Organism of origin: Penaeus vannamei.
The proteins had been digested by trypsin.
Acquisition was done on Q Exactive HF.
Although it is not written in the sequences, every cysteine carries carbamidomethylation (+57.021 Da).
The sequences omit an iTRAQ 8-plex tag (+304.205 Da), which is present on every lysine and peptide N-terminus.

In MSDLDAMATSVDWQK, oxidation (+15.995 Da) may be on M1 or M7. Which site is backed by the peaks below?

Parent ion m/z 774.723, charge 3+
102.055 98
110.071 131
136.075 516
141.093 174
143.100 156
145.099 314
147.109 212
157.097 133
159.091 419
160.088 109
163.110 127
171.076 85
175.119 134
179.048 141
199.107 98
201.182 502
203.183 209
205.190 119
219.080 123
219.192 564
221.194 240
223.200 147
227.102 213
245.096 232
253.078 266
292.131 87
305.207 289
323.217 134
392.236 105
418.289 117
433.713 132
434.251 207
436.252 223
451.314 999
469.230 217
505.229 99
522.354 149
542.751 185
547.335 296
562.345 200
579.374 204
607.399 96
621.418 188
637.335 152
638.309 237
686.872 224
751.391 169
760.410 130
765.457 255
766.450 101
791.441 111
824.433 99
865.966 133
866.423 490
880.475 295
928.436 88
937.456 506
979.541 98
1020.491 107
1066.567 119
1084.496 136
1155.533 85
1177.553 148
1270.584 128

When tested against b3 at 638.309, b5 at 866.423 and b6 at 937.456, the placement at M7 holds and the placement at M1 does not. The site is M7, that is, MSDLDAM[+15.9949]ATSVDWQK.

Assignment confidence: confident
Ions assigned: y1 at 451.314; y2 at 579.374; y3 at 765.457; y4 at 880.475; y5 at 979.541; y6 at 1066.567; b1 at 436.252; b3 at 638.309; b4 at 751.391; b5 at 866.423; b6 at 937.456; b7 at 1084.496; b8 at 1155.533; y2-NH3 at 562.345; b7-CH4SO at 1020.491; W immonium at 159.091